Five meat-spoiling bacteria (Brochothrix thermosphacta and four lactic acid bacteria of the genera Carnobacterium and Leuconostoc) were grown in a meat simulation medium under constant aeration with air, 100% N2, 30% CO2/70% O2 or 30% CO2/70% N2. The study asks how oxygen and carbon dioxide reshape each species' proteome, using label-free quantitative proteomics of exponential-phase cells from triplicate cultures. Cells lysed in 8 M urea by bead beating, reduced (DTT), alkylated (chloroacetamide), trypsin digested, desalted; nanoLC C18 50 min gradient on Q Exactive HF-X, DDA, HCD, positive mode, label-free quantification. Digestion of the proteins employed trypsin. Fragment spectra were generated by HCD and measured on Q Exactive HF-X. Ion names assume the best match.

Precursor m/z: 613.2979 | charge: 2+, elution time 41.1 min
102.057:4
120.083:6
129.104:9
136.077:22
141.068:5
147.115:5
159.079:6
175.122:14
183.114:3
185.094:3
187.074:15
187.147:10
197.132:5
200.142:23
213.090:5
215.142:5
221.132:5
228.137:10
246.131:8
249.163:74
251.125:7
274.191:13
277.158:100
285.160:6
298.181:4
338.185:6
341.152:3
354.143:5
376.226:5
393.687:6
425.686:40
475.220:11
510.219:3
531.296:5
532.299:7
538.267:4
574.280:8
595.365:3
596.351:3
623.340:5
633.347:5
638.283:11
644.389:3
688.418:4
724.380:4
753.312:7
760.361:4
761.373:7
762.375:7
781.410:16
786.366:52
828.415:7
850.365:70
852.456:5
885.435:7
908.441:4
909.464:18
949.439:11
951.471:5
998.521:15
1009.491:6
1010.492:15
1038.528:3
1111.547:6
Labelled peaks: y1 (175.122); y4 (510.219); y5 (638.283); y6 (753.312); y7 (850.365); y7 2+ (425.686); y8 (949.439); y8 2+ (475.220); b2 (277.158); b3 (376.226); y5-CH4SO (574.280); y7-CH4SO (786.366); y7-CH4SO 2+ (393.687); y8-CH4SO (885.435); a2 (249.163); internal-PD-CO (185.094); internal-VP (197.132); internal-PD (213.090); internal-PDQ (341.152); Imm-Y (136.077)
Ranking:
* LYVPDQM(+15.99)GMR (0.65)
* LYVPDQMGM(+15.99)R (0.35)
The fragments leave the site open.